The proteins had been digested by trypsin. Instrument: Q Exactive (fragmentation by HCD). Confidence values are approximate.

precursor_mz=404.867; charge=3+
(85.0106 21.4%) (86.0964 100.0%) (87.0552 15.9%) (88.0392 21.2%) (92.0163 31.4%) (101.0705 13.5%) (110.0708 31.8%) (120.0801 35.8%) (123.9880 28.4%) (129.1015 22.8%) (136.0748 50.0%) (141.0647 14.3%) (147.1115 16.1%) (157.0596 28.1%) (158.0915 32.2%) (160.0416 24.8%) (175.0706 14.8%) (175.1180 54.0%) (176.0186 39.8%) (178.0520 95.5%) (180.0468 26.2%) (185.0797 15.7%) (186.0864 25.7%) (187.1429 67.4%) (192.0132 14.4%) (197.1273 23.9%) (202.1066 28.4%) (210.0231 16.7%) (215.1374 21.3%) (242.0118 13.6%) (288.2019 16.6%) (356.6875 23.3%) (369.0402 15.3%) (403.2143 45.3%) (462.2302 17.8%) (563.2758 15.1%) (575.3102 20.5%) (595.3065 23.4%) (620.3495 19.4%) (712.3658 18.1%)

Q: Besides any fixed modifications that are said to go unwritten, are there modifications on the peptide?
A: No, there is none to report.

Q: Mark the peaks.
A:
immonium L/I	86.10
immonium N	87.06
immonium D	88.04
immonium H	110.07
y1-NH3	158.09
a2	175.07
y1	175.12
y6++	356.69
y4	462.23
y10++	563.28
y5	575.31
y6	712.37

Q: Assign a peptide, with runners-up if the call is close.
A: SDNALHLASER, probability 99%

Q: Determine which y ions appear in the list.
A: y1, y4, y5, y6 and y10.

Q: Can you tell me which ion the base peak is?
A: Assignment for m/z 86.0964: immonium L/I, i.e. the immonium ion of leucine or isoleucine.

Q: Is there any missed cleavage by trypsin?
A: Count: 0.

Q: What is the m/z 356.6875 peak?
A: The peak at m/z 356.6875 belongs to y6++, i.e. the last 6 residues (HLASER), charge 2+.